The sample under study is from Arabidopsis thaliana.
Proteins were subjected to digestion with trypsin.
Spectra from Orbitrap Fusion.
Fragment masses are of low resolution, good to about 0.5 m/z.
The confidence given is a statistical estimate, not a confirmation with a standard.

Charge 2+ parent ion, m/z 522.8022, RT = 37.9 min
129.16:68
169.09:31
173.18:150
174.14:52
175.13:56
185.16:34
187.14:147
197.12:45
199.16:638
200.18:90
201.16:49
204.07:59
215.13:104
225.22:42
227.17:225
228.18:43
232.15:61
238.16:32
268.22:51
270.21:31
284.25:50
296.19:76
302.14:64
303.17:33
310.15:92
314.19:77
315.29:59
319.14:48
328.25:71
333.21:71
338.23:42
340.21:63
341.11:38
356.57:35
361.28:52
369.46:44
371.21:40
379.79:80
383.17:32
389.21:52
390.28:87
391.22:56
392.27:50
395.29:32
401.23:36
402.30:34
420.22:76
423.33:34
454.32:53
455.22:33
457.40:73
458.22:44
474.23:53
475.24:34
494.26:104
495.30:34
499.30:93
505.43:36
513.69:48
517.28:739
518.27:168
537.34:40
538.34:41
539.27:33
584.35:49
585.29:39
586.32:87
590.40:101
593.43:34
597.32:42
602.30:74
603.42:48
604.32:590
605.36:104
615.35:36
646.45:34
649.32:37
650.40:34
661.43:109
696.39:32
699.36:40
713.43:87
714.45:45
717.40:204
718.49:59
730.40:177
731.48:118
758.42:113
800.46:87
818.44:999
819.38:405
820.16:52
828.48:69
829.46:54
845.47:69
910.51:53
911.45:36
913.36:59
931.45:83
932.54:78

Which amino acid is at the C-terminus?
K, lysine.

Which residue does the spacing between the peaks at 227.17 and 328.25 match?
With a residue mass of 101.05, threonine (T) matches the gap of 101.08.

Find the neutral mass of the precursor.
In daltons, 1043.590, from (m/z − 1.00728) × 2.

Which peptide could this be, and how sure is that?
LITLSPSEGK
Est. probability: 0.99
Other contenders: none

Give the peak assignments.
y2 204.07
y3 333.21
y4 420.22
y5 517.28
y6 604.32
y7 717.40
y8 818.44
y9 931.45
b2 227.17
b3 328.25
y1-H2O 129.16
y2-NH3 187.14
y5-H2O 499.30
y6-H2O 586.32
y7-H2O 699.36
y8-H2O 800.46
b3-H2O 310.15
b4-H2O 423.33
a2 199.16
y5 iso1 518.27
y6 iso1 605.36
y7 iso1 718.49
y8 iso1 819.38